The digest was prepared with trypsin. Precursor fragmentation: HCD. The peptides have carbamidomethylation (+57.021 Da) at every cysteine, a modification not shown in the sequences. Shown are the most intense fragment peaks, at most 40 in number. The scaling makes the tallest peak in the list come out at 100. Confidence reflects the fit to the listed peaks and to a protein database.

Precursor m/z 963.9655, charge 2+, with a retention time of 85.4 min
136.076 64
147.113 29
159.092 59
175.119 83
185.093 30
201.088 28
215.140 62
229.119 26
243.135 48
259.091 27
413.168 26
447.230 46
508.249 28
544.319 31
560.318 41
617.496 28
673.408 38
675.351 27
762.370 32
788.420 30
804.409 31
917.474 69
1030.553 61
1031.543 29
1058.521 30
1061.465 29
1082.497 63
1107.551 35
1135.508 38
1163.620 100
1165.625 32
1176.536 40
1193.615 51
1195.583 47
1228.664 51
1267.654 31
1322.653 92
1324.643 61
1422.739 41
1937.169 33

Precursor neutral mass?
(m/z − 1.00728) × 2 = 1925.916 Da.

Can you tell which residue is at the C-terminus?
That is arginine (R).

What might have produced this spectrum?
  SETGMVEYLEDIIGTNR 99%

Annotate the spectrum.
* 136.076 = imm Y
* 175.119 = y1
* 447.230 = y4
* 560.318 = y5
* 673.408 = y6
* 788.420 = y7
* 917.474 = y8
* 1030.553 = y9
* 1193.615 = y10
* 1322.653 = y11

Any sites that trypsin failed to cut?
No.

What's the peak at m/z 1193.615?
The signal at m/z 1193.615 is annotated y10: the last 10 residues (YLEDIIGTNR), charge 1+.

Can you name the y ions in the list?
y1, y4, y5, y6, y7, y8, y9, y10 and y11.

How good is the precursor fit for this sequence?
The m/z calculates to 963.9593, so the error is +6.4 ppm.